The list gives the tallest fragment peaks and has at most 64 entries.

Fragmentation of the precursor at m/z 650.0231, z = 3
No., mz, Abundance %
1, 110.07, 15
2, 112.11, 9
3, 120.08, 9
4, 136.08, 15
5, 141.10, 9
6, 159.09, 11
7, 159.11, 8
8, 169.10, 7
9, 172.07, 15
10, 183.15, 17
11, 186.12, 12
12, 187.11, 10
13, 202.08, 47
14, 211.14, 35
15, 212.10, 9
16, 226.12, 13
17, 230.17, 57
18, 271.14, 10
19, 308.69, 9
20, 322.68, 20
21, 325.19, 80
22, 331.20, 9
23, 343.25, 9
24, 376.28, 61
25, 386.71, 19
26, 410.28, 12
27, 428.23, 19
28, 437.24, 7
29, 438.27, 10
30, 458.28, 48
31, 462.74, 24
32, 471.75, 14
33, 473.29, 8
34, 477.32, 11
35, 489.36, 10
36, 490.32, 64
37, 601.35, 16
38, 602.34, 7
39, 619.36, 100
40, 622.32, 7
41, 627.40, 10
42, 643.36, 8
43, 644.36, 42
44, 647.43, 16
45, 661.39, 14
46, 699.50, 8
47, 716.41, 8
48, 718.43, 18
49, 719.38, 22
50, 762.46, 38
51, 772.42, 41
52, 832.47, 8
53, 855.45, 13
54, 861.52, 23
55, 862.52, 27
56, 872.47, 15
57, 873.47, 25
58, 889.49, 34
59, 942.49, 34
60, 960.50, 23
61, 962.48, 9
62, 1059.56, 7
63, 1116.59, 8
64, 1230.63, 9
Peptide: [TMT6plex]-IDWQTSVGNVENK[TMT6plex]
Estimated confidence: very strong
Other possibilities: none close
Molecular formula: C80[13C]8H140N20[15N]2O27
Calculated monoisotopic mass: 1947.0467 Da
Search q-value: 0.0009
Neutral mass: 1947.047 Da
Cleavage: one end was not made by the enzyme
Stretches of unproven order: none
Fragment assignments:
159.09	immonium W
159.11	internal-SV-CO
169.10	internal-SV-H2O
172.07	internal-GN
187.11	internal-SV
230.17	tag ion
271.14	internal-VGN
343.25	b1
376.28	y1
458.28	b2
473.29	y2-NH3
490.32	y2
601.35	y3-H2O
619.36	y3
644.36	b3
718.43	y4
772.42	b4
832.47	y5
855.45	b5-H2O
872.47	y6-NH3
873.47	b5
889.49	y6
942.49	b6-H2O
960.50	b6
1116.59	b8
1230.63	b9

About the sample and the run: Taxon: Chryseobacterium sp. P567. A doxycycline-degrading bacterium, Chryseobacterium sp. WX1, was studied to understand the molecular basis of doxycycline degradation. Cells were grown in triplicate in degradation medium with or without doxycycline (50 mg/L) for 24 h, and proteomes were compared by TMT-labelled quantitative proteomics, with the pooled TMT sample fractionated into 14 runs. Cells lysed in 8 M urea/1% SDS with sonication, BCA quantified, reduced, alkylated, digested; peptides TMT-labelled, pooled, fractionated by high-pH C18 UPLC; fractions analysed on Orbitrap Exploris 480. Sample conditions: strain: WX1; material: cells; time: 24 h; medium: doxycycline degradation medium. The proteins had been digested by trypsin. Mass spectrometer: Orbitrap Exploris 480. Fragmentation method: HCD.